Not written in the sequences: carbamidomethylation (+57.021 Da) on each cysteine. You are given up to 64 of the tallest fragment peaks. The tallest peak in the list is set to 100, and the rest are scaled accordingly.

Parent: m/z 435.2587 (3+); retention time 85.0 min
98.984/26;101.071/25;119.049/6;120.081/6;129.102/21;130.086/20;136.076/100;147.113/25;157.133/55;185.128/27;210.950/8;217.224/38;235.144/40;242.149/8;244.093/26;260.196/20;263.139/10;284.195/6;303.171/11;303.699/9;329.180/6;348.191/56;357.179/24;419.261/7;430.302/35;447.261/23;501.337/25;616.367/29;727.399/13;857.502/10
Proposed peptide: ALYVLQDAGLIK - secure
Mods: none; Calculated mass: 1302.7547 Da; Explained intensity: 84%; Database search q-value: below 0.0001; Observed mass: 1302.754 Da
Labelled peaks:
101.071,immonium Q
129.102,y1-H2O
130.086,y1-NH3
136.076,immonium Y
147.113,y1
157.133,a2
185.128,b2
235.144,YV-CO internal
242.149,LQ internal
244.093,QD internal
260.196,y2
263.139,YV internal
284.195,GLI internal
348.191,b3
357.179,LQD internal
430.302,y4
447.261,b4
501.337,y5
616.367,y6
727.399,y7-NH3
857.502,y8

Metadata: The sample was sourced from Streptococcus mutans serotype C. Recorded for this sample: material: cytoplasmic membrane; medium: Terleckyj defined medium; genotype: sfp deletion. Proteins were digested with trypsin. Note that the instrument was Q Exactive HF.